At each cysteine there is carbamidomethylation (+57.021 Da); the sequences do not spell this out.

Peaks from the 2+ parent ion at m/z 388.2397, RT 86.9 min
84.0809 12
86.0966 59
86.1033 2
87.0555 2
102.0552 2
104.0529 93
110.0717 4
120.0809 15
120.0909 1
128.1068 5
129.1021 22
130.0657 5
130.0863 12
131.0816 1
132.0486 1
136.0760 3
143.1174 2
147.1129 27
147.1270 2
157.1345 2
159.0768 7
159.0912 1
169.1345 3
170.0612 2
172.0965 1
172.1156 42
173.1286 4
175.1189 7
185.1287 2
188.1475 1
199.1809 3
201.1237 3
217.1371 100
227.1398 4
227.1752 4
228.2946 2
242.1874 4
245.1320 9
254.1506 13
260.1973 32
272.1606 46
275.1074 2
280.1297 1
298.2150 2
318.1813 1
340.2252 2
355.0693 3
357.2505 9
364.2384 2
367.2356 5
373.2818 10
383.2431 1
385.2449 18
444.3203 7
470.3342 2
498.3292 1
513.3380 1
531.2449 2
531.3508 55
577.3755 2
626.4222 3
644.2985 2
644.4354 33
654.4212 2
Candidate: MLSALLK - confident
Modified residues: none; Elemental formula: C35H66N8O9S; Share of listed intensity explained: 80%; Backbone bonds with an ion: 6 of 6; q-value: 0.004; Protein match: Gephyrin (BmGphn, A0A2Z6BY24); Protein positions: 405-411; Organism: Bombyx mori; Cleavage: one end was not made by the enzyme; Order not shown by the fragments: none
Assigned peaks: imm. K-NH3 = 84.0809 | imm. L/I = 86.0966 | imm. M = 104.0529 | y1-H2O = 129.1021 | y1-NH3 = 130.0863 | SA-CO internal = 131.0816 | y1 = 147.1129 | AL-CO internal = 157.1345 | SA internal = 159.0768 | LS-CO internal = 173.1286 | AL internal = 185.1287 | LL-CO internal = 199.1809 | LS internal = 201.1237 | a2 = 217.1371 | LL internal = 227.1752 | y2-H2O = 242.1874 | b2 = 245.1320 | LSA-H2O internal = 254.1506 | y2 = 260.1973 | LSA internal = 272.1606 | ALL internal = 298.2150 | y3 = 373.2818 | LSAL internal = 385.2449 | y4 = 444.3203 | y5-H2O = 513.3380 | y5 = 531.3508 | y6-H2O = 626.4222 | y6 = 644.4354

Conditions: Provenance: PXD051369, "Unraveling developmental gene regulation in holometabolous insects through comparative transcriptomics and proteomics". The sample comes from Bombyx mori. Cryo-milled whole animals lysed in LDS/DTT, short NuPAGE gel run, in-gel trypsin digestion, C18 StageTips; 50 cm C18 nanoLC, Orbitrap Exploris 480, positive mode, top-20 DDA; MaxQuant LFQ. Conditions of this sample: material: whole animal; time: egg, freshly laid (white); stage: egg. Digest: trypsin. The peptide ions were fragmented by HCD; the mass spectrometer was Orbitrap Exploris 480.